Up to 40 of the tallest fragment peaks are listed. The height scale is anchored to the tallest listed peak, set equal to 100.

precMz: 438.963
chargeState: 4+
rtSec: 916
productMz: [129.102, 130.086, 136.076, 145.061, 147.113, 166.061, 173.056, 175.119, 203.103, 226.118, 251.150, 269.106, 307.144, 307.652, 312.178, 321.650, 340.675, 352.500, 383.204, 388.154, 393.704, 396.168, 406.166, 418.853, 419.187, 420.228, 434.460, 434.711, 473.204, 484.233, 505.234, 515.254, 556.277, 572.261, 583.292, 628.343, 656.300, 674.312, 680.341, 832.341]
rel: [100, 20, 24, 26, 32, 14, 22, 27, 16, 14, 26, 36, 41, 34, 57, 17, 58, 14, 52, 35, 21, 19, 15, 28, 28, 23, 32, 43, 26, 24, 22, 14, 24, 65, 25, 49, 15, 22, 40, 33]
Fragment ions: 147.11 is y1+ +K, 307.14 is y2+ +C(+57.02), 420.23 is y3+ +I, 583.29 is y4+ +Y, 680.34 is y5+ +P, 340.68 is y5++, 556.28 is y9++, 269.11 is b2+ +HM, 406.17 is b3+ +H, 505.23 is b4+ +V, 321.65 is b5++ +H, 473.20 is b8++ +TSD, 129.10 is y1-H2O+, 130.09 is y1-NH3+, 388.15 is b3-H2O+, 434.46 is parent-H2O++++, 434.71 is parent-NH3++++, 136.08 is Y immonium
Matches:
1. HMHVHTSDKPYIC(+57.02)K (0.80)
2. HMHVHTSDKPYLC(+57.02)K (0.20)
I/L variants: identical fragment masses.

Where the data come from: Sample from Homo sapiens. Sample details: strain: U2OS; treatment: untreated; time: 0 h; extract: His10-SUMO-2 conjugate purification (denaturing). Proteolysis: trypsin. Fragmentation mode: HCD.